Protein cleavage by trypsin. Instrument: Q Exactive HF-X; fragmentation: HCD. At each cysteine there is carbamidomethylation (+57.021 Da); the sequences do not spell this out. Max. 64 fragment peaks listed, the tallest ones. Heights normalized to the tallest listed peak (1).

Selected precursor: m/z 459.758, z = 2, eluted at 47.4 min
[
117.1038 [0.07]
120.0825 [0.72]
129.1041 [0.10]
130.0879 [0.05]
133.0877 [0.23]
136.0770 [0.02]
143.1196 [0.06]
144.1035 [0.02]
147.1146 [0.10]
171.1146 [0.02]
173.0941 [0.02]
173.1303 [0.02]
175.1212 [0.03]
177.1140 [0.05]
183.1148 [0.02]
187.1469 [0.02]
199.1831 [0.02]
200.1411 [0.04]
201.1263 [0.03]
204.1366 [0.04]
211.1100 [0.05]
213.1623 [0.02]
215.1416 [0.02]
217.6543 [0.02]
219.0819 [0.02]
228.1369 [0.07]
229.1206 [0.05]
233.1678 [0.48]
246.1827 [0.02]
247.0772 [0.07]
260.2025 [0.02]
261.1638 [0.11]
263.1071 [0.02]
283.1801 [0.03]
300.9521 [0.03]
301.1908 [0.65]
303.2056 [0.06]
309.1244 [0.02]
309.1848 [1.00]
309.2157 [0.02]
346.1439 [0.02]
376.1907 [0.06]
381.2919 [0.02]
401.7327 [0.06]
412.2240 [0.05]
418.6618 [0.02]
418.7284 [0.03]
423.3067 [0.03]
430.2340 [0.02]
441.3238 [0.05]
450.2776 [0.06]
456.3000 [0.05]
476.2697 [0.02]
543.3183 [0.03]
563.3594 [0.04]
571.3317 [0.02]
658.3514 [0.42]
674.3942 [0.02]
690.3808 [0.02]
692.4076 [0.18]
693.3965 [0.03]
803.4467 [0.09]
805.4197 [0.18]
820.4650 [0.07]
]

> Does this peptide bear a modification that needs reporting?
The answer is no.

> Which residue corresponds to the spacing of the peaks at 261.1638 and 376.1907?
The peaks are 115.0269 apart, matching aspartate (D) with residue mass 115.0269.

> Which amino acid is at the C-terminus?
Lysine, written K.

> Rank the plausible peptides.
- LFDLEPGK | 99%

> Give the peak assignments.
120.0825 Imm-F
301.1908 y3
233.1678 a2
658.3514 y6
805.4197 y7
261.1638 b2
129.1041 y1-18
147.1146 y1
376.1907 b3
412.2240 y4-18
229.1206 internal-DL
130.0879 y1-17
204.1366 y2
543.3183 y5
283.1801 y3-18
201.1263 internal-DL-28
430.2340 y4
263.1071 internal-FD

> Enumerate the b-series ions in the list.
b2 and b3.